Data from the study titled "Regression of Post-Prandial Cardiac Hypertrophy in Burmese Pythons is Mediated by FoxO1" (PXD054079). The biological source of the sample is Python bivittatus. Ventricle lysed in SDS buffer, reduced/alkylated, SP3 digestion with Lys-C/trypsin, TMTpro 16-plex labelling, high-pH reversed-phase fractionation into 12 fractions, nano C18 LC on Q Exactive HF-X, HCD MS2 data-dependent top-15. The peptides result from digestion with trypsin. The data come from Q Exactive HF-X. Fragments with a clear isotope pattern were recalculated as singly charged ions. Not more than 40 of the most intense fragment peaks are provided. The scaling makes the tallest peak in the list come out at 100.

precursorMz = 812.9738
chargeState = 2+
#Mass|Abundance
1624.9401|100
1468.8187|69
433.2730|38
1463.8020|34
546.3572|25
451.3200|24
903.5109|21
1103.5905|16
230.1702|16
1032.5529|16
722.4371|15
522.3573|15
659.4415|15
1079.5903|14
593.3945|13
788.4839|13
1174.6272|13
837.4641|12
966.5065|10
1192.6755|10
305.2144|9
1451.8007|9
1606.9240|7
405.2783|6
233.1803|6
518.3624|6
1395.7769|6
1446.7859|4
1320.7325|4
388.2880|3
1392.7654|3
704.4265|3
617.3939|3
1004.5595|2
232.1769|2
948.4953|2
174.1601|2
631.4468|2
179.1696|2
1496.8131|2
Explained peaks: 451.3200 is y1 +K(tmtpro); 522.3573 is y2 +A; 593.3945 is y3 +A; 722.4371 is y4 +E; 837.4641 is y5 +D; 966.5065 is y6 +E; 1079.5903 is y7 +L; 1192.6755 is y8 +I; 433.2730 is b1 +(tmtpro)-Q; 546.3572 is b2 +I; 659.4415 is b3 +L; 788.4839 is b4 +E; 903.5109 is b5 +D; 1032.5529 is b6 +E; 1103.5905 is b7 +A; 1174.6272 is b8 +A; 704.4265 is y4-H2O; 948.4953 is y6-H2O; 405.2783 is a1; 518.3624 is a2; 631.4468 is a3; 1004.5595 is a6; 1624.9401 is precursor; 305.2144 is whole tag
Putative peptide: (tmtpro)-QILEDEAAK(tmtpro)
Estimated confidence: 99%
PTMs: a TMTpro tag on the N-terminus and a TMTpro tag on K9
Molecular formula: C59[13C]14H123N13[15N]4O23
Calculated monoisotopic mass: 1623.9329 Da
Explained intensity: 70%
Bond coverage: 8 of 8
Residues whose order the peaks leave open: none